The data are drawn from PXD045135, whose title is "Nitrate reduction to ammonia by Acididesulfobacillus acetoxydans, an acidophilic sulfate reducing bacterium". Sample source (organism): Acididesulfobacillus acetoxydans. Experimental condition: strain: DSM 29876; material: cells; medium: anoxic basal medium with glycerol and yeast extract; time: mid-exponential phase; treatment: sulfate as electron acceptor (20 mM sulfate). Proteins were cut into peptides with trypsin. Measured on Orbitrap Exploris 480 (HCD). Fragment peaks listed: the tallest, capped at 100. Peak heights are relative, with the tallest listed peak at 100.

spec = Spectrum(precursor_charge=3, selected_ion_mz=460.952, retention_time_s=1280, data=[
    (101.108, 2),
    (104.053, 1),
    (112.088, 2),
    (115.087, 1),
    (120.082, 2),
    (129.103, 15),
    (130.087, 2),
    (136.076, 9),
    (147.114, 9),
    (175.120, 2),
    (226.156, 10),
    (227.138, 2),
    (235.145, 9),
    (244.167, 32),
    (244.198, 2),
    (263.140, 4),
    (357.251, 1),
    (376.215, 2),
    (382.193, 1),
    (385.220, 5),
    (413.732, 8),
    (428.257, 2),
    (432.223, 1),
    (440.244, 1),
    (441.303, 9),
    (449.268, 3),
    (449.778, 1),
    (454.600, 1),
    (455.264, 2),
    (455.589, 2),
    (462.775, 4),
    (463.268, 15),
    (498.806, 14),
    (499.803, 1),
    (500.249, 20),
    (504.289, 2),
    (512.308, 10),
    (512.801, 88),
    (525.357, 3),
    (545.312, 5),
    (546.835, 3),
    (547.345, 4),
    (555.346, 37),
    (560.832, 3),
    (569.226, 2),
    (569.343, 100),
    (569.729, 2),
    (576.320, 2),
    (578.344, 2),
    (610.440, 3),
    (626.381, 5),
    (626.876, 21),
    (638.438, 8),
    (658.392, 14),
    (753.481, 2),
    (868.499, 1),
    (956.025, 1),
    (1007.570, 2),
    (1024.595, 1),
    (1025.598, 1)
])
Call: RIDDLGRVVIPK
Confidence in the match: very high, 99%
Mods: none | Formula: C61H109N19O17 | Matched intensity: 63% | Bonds covered: 7 of 11 | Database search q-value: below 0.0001 | Protein's organism: Acididesulfobacillus acetoxydans | Neutral mass: 1379.834 Da
Matched peaks: y1 147.114, y2 244.167, y3 357.251, y8²⁺ 441.303, b3 385.220, b4 500.249, b7²⁺ 413.732, b8²⁺ 463.268, b9 1024.595, b9²⁺ 512.801, b10²⁺ 569.343, y1-H2O 129.103, y1-NH3 130.087, y2-H2O 226.156, y2-NH3 227.138, b9-NH3 1007.570, b9-NH3²⁺ 504.289, b10-NH3²⁺ 560.832, immonium K 101.108, immonium R-NH3 112.088, b9 M+1 1025.598